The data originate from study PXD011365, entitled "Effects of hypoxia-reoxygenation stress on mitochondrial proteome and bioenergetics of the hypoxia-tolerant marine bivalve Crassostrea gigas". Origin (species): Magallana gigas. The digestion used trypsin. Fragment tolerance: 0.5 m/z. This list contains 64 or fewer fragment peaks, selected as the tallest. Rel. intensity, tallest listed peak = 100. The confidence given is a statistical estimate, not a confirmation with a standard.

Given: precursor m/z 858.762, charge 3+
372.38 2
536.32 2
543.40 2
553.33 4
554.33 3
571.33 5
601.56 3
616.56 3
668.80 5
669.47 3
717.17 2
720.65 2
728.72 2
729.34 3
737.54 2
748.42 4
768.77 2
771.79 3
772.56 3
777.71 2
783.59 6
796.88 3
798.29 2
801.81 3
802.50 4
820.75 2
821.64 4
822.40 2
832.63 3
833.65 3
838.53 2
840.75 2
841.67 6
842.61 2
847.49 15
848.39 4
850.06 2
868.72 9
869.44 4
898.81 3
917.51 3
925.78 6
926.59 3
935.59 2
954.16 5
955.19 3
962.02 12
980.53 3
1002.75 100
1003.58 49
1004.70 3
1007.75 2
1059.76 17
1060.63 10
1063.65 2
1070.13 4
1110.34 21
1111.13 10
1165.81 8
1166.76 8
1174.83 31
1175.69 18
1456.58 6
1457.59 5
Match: IIETNPGNPQDYGLFLADEDPKK
Confidence in the match: firm
PTMs: none
Elemental formula: C115H176N28O39
Monoisotopic mass: 2573.2649 Da
Share of listed intensity explained: 43%
Cleavages seen: 9 of 22
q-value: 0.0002
Fragment assignments:
  1002.75 y18^2
  1174.83 y21^2
  1110.34 y20^2
  1059.76 y19^2
  868.72 y15^2
  925.78 y16^2
  954.16 y17^2
  571.33 b5
  553.33 b5-H2O
  802.50 y7
  372.38 y3